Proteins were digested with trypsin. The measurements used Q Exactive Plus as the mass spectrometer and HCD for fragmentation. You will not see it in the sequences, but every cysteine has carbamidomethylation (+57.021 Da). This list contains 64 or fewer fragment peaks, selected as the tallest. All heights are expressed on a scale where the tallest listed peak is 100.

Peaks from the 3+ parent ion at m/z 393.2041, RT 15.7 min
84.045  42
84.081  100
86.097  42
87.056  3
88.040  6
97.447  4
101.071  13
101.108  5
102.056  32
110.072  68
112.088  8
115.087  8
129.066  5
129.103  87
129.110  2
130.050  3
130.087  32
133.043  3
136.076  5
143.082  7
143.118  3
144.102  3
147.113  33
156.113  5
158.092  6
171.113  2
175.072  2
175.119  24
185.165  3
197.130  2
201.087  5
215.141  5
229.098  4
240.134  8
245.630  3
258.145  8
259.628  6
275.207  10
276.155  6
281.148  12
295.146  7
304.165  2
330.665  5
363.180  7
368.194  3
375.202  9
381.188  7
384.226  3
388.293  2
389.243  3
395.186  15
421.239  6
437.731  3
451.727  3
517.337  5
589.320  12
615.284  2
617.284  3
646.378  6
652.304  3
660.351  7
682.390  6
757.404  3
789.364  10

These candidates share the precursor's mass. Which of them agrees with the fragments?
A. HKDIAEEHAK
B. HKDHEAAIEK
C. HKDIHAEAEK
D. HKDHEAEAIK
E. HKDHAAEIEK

E

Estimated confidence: confident, 99%
Peak identities:
mz,ion
84.05,imm E-H2O
84.08,imm K-NH3
86.10,imm L/I
88.04,imm D
101.11,imm K
102.06,imm E
110.07,imm H
129.10,y1-H2O
130.09,y1-NH3
147.11,y1
258.15,y2-H2O
259.63,b4++
276.16,y2
295.15,b5++
330.67,b6++
363.18,b3-H2O
381.19,b3
389.24,y3
395.19,b7++
451.73,b8++
589.32,y5
660.35,y6
789.36,b7